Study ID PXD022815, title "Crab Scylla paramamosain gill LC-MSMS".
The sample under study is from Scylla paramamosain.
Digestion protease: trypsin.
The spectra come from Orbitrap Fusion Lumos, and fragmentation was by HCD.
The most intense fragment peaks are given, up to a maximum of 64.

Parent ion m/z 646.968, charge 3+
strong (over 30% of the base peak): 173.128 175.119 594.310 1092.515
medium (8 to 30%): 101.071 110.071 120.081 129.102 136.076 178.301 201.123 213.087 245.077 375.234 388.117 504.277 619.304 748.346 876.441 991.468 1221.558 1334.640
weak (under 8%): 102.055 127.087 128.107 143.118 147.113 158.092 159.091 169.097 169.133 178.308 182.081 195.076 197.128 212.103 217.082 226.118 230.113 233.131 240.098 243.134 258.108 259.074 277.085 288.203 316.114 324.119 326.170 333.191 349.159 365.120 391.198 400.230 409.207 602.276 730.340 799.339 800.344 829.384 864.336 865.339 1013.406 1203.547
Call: SLQEM[+15.9949]IETDKEDESLR (prob. 0.99)
PTMs: oxidation on M5; Formula: C78H131N21O34S; Intensity explained: 58%; Cleavages seen: 12 of 15; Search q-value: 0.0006; Protein match: Rho GDP-dissociation inhibitor 3 (O3P69_002348, A0AAW0V6U8); Position in protein: 52-67; Species: Scylla paramamosain; Order not shown by the fragments: S1-L2, Q3-M5
Fragment assignments: a2 = 173.128; y1 = 175.119; y9 = 1092.515; y7 = 876.441; y6 = 748.346; y4 = 504.277; y5 = 619.304; y10 = 1221.558; y8 = 991.468; b2 = 201.123; y3 = 375.234; y11 = 1334.640; imm. Q = 101.071; internal-ED = 245.077; internal-QE-H2O = 240.098; y6-H2O = 730.340; y10-H2O = 1203.547; internal-EM[+15.9949]-H2O = 259.074; internal-QE = 258.108; imm. E = 102.055; y5-NH3 = 602.276; internal-EM[+15.9949] = 277.085; y1-NH3 = 158.092; y2 = 288.203; internal-QE-CO = 230.113; internal-TD = 217.082; internal-IE = 243.134